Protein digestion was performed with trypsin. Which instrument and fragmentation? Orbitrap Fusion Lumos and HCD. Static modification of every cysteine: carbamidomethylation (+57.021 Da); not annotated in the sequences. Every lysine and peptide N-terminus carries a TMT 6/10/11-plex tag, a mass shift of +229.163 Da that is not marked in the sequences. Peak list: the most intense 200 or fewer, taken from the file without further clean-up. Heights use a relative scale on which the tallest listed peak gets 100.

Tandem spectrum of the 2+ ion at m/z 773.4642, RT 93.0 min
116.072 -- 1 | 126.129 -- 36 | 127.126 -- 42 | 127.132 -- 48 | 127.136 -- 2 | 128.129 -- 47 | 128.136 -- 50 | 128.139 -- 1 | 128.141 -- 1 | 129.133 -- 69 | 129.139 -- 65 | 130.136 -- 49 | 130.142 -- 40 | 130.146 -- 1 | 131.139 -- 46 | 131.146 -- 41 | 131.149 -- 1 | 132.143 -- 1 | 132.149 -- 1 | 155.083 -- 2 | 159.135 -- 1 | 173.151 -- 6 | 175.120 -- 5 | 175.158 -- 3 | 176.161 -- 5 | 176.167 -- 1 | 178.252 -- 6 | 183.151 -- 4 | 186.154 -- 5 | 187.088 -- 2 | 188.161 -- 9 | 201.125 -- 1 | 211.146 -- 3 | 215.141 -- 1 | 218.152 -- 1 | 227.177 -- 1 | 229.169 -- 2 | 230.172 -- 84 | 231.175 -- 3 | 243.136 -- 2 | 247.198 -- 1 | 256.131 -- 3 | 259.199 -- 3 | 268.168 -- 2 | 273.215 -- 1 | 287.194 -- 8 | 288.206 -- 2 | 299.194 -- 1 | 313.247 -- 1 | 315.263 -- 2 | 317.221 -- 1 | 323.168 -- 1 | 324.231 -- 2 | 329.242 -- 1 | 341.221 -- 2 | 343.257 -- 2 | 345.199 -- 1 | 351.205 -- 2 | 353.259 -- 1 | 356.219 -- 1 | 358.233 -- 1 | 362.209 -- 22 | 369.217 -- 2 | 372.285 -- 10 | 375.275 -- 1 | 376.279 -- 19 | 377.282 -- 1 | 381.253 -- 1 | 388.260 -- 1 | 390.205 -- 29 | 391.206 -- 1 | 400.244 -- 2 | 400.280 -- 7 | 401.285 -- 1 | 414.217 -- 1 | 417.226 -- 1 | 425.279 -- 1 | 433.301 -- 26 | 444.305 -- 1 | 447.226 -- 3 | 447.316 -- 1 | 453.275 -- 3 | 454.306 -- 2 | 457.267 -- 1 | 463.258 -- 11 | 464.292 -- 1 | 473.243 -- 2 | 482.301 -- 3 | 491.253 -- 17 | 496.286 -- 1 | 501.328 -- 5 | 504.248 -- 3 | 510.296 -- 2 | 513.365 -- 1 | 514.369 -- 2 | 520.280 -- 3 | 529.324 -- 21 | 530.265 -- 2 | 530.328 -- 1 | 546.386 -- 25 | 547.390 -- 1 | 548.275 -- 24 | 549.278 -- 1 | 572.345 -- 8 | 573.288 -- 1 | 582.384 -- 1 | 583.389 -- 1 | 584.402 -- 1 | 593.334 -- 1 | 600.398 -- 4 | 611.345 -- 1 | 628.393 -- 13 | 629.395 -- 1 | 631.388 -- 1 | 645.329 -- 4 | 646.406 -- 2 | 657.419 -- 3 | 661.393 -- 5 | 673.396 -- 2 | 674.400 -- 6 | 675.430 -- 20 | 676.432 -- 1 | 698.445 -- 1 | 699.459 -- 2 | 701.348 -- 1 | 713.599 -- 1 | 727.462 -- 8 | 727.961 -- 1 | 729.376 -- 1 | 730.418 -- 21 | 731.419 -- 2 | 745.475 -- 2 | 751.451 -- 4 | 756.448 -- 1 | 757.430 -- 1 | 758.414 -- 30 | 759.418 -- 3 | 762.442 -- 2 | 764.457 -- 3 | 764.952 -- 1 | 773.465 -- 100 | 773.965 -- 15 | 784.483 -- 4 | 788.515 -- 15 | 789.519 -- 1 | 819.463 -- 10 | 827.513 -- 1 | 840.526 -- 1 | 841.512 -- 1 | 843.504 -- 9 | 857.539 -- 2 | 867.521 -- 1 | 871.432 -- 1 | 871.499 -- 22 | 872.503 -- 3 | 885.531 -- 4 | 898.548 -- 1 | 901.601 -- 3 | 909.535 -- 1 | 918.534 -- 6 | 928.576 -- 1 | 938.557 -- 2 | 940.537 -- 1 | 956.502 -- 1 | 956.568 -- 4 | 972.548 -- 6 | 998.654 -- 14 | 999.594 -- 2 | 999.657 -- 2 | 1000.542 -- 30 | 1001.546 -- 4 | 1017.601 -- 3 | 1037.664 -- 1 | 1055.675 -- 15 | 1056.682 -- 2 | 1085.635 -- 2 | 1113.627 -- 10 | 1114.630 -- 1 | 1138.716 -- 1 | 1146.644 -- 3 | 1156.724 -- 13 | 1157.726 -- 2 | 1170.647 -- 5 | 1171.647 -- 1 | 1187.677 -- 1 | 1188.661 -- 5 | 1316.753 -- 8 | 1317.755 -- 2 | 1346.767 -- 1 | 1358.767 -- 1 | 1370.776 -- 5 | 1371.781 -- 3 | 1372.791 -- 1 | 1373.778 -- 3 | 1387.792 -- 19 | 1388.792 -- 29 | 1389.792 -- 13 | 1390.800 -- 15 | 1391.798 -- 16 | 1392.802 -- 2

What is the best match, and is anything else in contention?
CTGPLLELGK
Match probability: 99%

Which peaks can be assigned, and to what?
126.129 is tag reporter | 127.126 is tag reporter | 127.132 is tag reporter | 127.136 is tag reporter | 128.129 is tag reporter | 128.136 is tag reporter | 128.139 is tag reporter | 128.141 is tag reporter | 129.133 is tag reporter | 129.139 is tag reporter | 130.136 is tag reporter | 130.142 is tag reporter | 130.146 is tag reporter | 131.139 is tag reporter | 131.146 is tag reporter | 131.149 is tag reporter | 132.143 is tag reporter M+1 | 132.149 is tag reporter M+1 | 155.083 is internal GP | 183.151 is internal PL-CO | 211.146 is internal PL | 215.141 is internal LE-CO | 227.177 is internal LL | 230.172 is cleaved tag | 231.175 is cleaved tag M+1 | 243.136 is internal LE | 256.131 is internal TGP | 268.168 is internal GPL | 324.231 is internal PLL | 356.219 is internal LLE | 362.209 is a1 | 369.217 is internal TGPL | 376.279 is y1 | 377.282 is y1 M+1 | 381.253 is internal GPLL | 390.205 is b1 | 391.206 is b1 M+1 | 433.301 is y2 | 453.275 is internal PLLE | 463.258 is a2 | 473.243 is b2-H2O | 491.253 is b2 | 520.280 is a3 | 530.265 is b3-H2O | 546.386 is y3 | 547.390 is y3 M+1 | 548.275 is b3 | 549.278 is b3 M+1 | 645.329 is b4 | 657.419 is y4-H2O | 675.430 is y4 | 676.432 is y4 M+1 | 730.418 is a5 | 731.419 is a5 M+1 | 758.414 is b5 | 759.418 is b5 M+1 | 764.457 is parent-H2O++ | 764.952 is parent-H2O++ M+1 | 773.465 is parent++ | 773.965 is parent++ M+1 | 788.515 is y5 | 789.519 is y5 M+1 | 843.504 is a6 | 871.499 is b6 | 872.503 is b6 M+1 | 901.601 is y6 | 972.548 is a7 | 998.654 is y7 | 999.657 is y7 M+1 | 1000.542 is b7 | 1001.546 is b7 M+1 | 1037.664 is y8-H2O | 1055.675 is y8 | 1056.682 is y8 M+1 | 1085.635 is a8 | 1113.627 is b8 | 1114.630 is b8 M+1 | 1138.716 is y9-H2O | 1156.724 is y9 | 1157.726 is y9 M+1 | 1170.647 is b9 | 1171.647 is b9 M+1

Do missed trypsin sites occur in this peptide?
Zero missed sites.

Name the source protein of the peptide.
Nickel-dependent hydrogenase large subunit (Dhaf_3270, B8G2D8), residues 242 to 251.

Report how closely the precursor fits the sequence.
With a calculated m/z of 773.4574, the error comes to +8.8 ppm.